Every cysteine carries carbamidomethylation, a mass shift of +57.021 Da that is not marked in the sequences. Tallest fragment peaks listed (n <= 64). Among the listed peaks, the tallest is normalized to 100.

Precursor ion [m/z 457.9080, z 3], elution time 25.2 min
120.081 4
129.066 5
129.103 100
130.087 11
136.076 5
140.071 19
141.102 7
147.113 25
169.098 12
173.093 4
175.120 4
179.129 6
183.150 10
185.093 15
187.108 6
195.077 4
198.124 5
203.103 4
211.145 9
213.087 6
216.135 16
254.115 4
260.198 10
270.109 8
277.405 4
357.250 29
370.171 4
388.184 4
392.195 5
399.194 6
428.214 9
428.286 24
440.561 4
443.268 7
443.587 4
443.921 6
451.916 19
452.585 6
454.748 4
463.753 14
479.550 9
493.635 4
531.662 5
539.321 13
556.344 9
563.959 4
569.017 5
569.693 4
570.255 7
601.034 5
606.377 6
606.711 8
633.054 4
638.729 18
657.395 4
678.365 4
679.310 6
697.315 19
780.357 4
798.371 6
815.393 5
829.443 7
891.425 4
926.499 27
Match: ETSKPGDTQAPLK - 99%
Chemical formula: C58H98N16O22
Precursor mass error: -1.4 ppm
Explained intensity: 54%
Peptide ends: one end was not made by the enzyme
Residues the ladder does not order: E1-K4, G6-D7
Fragment matches: y1-H2O = 129.103, y3 = 357.250, y9 = 926.499, y1 = 147.113, y4 = 428.286, b7-H2O = 697.315, y9^2+ = 463.753, y5-NH3 = 539.321, y1-NH3 = 130.087, y2 = 260.198, y5 = 556.344, b4-H2O = 428.214, int. PGD = 270.109, y8 = 829.443, int. PGDTQA = 570.255, b2-H2O = 213.087, y3^2+ = 179.129, b8-H2O = 798.371, a2 = 203.103, y9-H2O^2+ = 454.748, y6 = 657.395

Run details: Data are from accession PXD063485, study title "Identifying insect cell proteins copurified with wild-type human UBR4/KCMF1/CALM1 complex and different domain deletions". The sample material stems from Trichoplusia ni. The sample: strain: High Five cells; material: purified recombinant human UBR4/KCMF1/CALM1 complex with copurified insect proteins; extract: HisTrap affinity and size-exclusion purification. Digestion was done with Asp-N. MS instrument: Orbitrap Exploris 480 | fragmentation: HCD.